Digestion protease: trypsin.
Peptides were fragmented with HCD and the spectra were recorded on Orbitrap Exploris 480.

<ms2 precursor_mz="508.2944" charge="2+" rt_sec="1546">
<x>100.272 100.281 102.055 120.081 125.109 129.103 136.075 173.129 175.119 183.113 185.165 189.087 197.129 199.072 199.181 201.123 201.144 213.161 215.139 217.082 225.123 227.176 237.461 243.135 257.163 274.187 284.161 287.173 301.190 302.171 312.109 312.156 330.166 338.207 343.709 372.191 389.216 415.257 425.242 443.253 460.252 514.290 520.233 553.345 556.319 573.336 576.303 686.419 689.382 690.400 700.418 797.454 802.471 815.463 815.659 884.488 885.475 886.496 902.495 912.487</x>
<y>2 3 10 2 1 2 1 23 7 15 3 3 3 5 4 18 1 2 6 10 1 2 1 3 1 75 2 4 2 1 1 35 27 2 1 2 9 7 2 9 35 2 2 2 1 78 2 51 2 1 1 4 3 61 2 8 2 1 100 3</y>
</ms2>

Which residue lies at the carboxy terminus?
Arginine (R).

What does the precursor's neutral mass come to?
The neutral mass is 1014.574 Da, from (m/z − 1.00728) × 2.

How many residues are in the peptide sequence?
Length: 9 residues.

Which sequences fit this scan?
#1 ISEIIADVR | near certain, 99%

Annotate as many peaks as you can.
immonium E (102.055); a2 (173.129); y1 (175.119); b2-H2O (183.113); int SE-CO (189.087); int SE-H2O (199.072); int II-CO (199.181); b2 (201.123); int EI-CO (215.139); int SE (217.082); int EI-H2O (225.123); int II (227.176); int EI (243.135); y2-NH3 (257.163); y2 (274.187); y5++ (287.173); a3 (302.171); b3-H2O (312.156); b3 (330.166); y6++ (343.709); y3-NH3 (372.191); y3 (389.216); a4 (415.257); b4-H2O (425.242); b4 (443.253); y4 (460.252); y5 (573.336); y6 (686.419); y7-H2O (797.454); y7 (815.463); y8-H2O (884.488); y8-NH3 (885.475); y8 (902.495)

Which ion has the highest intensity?
That's y8 at m/z 902.495, in other words the last 8 residues (SEIIADVR), charge 1+.

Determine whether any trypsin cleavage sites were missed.
Missed cleavages: none.

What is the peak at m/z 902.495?
The m/z 902.495 peak is y8, meaning the last 8 residues (SEIIADVR), charge 1+.

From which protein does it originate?
Large ribosomal subunit protein bL21 (rplU, F0RE87, Cellulophaga lytica), residues 169 to 177.